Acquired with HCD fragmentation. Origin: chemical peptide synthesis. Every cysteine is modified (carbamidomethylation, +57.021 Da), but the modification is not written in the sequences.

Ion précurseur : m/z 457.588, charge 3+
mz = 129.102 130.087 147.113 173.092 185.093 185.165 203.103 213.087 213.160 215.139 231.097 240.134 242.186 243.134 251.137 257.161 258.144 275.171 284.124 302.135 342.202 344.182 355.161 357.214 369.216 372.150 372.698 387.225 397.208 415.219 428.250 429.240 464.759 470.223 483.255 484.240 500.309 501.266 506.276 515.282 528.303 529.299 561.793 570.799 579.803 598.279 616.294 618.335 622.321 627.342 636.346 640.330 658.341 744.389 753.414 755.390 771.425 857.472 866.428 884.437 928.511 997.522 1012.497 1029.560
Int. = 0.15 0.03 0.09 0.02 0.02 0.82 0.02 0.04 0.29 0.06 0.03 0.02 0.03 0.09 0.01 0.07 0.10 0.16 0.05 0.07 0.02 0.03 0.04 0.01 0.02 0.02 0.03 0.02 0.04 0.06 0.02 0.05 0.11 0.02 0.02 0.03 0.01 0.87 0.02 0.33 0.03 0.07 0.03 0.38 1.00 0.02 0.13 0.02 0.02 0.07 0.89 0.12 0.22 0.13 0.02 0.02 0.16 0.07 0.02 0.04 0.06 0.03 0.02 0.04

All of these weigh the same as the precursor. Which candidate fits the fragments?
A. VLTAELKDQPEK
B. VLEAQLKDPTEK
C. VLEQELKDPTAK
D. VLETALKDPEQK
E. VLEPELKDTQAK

(D)

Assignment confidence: 99%
Peak annotations: y1-H2O at 129.102, y1-NH3 at 130.087, y1 at 147.113, internal TA at 173.092, internal DP-CO at 185.093, a2 at 185.165, internal ET-CO at 203.103, internal DP at 213.087, b2 at 213.160, internal LE-CO at 215.139, internal ET at 231.097, internal LK at 242.186, internal LE at 243.134, y4 2+ at 251.137, y2-H2O at 257.161, y2-NH3 at 258.144, y2 at 275.171, internal ETA-H2O at 284.124, internal ETA at 302.135, b3 at 342.202, internal LET at 344.182, internal PEQ at 355.161, internal LKD at 357.214, y6 2+ at 372.698, internal LETA at 415.219, internal ALKD at 428.250, y7 2+ at 429.240, y8 2+ at 464.759, internal KDPE at 470.223, y4-H2O at 483.255, y4-NH3 at 484.240, y4 at 501.266, y9-H2O 2+ at 506.276, y9 2+ at 515.282, y10-H2O 2+ at 570.799, y10 2+ at 579.803, y5-H2O at 598.279, y5 at 616.294, y11-H2O 2+ at 627.342, y11 2+ at 636.346, y6 at 744.389, y7 at 857.472, y8 at 928.511, y9 at 1029.560